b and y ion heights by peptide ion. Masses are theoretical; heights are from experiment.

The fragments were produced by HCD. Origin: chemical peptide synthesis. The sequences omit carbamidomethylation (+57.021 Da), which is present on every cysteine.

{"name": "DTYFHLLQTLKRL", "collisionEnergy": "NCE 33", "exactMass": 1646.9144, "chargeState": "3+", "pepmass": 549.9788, "peaks": [[132.102,4,"y1"],[217.082,38,"b2"],[265.195,4,"y4(2+)"],[288.203,8,"y2"],[315.719,8,"y5(2+)"],[379.748,7,"y6(2+)"],[380.145,6,"b3"],[389.182,1,"b6(2+)"],[416.298,25,"y3"],[436.290,12,"y7(2+)"],[492.832,23,"y8(2+)"],[509.753,1,"b8(2+)"],[529.382,17,"y4"],[561.361,100,"y9(2+)"],[630.430,32,"y5"],[634.896,61,"y10(2+)"],[664.273,6,"b5"],[716.427,53,"y11(2+)"],[758.488,24,"y6"],[766.951,3,"y12(2+)"],[777.357,7,"b6"],[871.572,23,"y7"],[890.441,5,"b7"],[984.656,15,"y8"],[1018.499,2,"b8"],[1121.715,2,"y9"]]}

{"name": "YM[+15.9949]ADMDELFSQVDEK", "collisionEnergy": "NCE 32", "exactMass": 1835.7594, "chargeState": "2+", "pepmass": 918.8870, "peaks": [[147.113,17,"y1"],[276.155,38,"y2"],[311.106,100,"b2"],[382.143,25,"b3"],[391.182,50,"y3"],[490.251,39,"y4"],[497.170,35,"b4"],[618.309,22,"y5"],[628.211,5,"b5"],[705.341,78,"y6"],[743.237,8,"b6"],[837.355,2,"y14(2+)"],[852.410,69,"y7"],[872.280,6,"b7"],[965.494,40,"y8"],[985.364,6,"b8"],[1094.536,29,"y9"],[1209.563,42,"y10"],[1340.604,29,"y11"],[1455.631,25,"y12"],[1526.668,57,"y13"]]}

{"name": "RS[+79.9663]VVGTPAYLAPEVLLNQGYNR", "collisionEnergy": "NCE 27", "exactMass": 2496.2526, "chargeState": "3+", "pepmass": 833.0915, "peaks": [[289.162,10,"y2"],[424.705,9,"b8(2+)"],[506.237,38,"b9(2+)"],[509.247,14,"y4"],[522.244,8,"b4"],[562.779,38,"b10(2+)"],[598.297,10,"b11(2+)"],[637.305,11,"y5"],[651.844,83,"y11(2+)"],[680.313,9,"b6"],[687.362,12,"y12(2+)"],[711.345,8,"b13(2+)"],[751.348,47,"y6"],[760.879,13,"b14(2+)"],[817.421,7,"b15(2+)"],[848.403,46,"b8"],[864.432,35,"y7"],[977.516,34,"y8"],[1011.466,51,"b9"],[1076.585,8,"y9"],[1124.550,17,"b10"],[1195.587,63,"b11"],[1302.680,100,"y11"],[1373.717,9,"y12"]]}

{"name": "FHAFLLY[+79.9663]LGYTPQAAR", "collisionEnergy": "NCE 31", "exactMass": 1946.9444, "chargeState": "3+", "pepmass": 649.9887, "peaks": [[175.119,8,"y1"],[271.656,44,"y5(2+)"],[285.135,13,"b2"],[317.193,10,"y3"],[322.180,9,"y6(2+)"],[356.172,10,"b3"],[445.252,10,"y4"],[486.723,11,"b7(2+)"],[503.240,9,"b4"],[542.305,100,"y5"],[616.324,15,"b5"],[643.352,44,"y6"],[729.408,27,"b6"],[806.416,19,"y7"],[863.437,52,"y8"],[972.438,43,"b7"],[976.521,10,"y9"],[1085.522,10,"b8"],[1142.543,25,"b9"]]}

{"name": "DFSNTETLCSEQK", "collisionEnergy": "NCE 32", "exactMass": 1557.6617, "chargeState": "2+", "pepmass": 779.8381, "peaks": [[147.113,17,"y1"],[263.103,85,"b2"],[275.171,30,"y2"],[350.135,22,"b3"],[404.214,12,"y3"],[464.178,4,"b4"],[491.246,65,"y4"],[565.225,15,"b5"],[651.277,99,"y5"],[694.268,2,"b6"],[764.361,57,"y6"],[795.316,2,"b7"],[865.408,100,"y7"],[908.400,1,"b8"],[994.451,65,"y8"],[1095.499,52,"y9"],[1209.542,24,"y10"],[1296.574,32,"y11"]]}

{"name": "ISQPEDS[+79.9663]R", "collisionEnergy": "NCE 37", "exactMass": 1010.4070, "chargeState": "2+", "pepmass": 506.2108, "peaks": [[175.119,28,"y1"],[201.123,26,"b2"],[342.117,40,"y2"],[457.144,6,"y3"],[683.240,100,"y5"],[898.330,28,"y7"]]}